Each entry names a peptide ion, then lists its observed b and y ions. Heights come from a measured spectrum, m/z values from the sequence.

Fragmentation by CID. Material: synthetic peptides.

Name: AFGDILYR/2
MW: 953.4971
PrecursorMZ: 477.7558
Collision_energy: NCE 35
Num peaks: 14
175.119 2 y1
219.113 24 b2
276.134 3 b3
338.182 15 y2
391.161 10 b4
442.237 9 y7++
451.266 23 y3
504.245 14 b5
564.350 13 y4
617.329 10 b6
679.377 6 y5
736.399 100 y6
780.393 4 b7
883.467 1 y7

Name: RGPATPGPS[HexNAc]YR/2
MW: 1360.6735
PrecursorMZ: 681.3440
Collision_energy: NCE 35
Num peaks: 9
382.220 1 b4
483.267 3 b5
580.320 100 b6
637.342 2 b7
725.346 1 y4
879.421 5 y6
1148.558 3 y9
1187.569 3 b10
1205.580 8 y10

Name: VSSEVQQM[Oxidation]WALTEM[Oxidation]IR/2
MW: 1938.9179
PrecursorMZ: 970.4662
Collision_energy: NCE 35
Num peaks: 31
288.203 4 y2
403.182 10 b4
435.238 17 y3
502.251 10 b5
518.268 2 y8++
564.281 40 y4
591.786 1 y9++
630.309 10 b6
655.815 3 y10++
665.329 100 y5
719.844 4 y11++
758.368 12 b7
769.379 7 y12++
778.413 91 y6
833.900 6 y13++
849.450 71 y7
877.416 23 y14++
905.403 38 b8
920.932 15 y15++
1035.529 71 y8
1091.483 23 b9
1162.520 44 b10
1182.565 46 y9
1275.604 70 b11
1310.623 49 y10
1376.651 13 b12
1438.682 54 y11
1505.694 10 b13
1537.750 9 y12
1652.729 5 b14
1765.813 12 b15

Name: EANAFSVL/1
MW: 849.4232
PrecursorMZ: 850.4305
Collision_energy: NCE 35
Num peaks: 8
315.130 2 b3
386.167 5 b4
465.271 9 y4
533.235 44 b5
536.308 5 y5
620.267 25 b6
650.351 7 y6
719.336 100 b7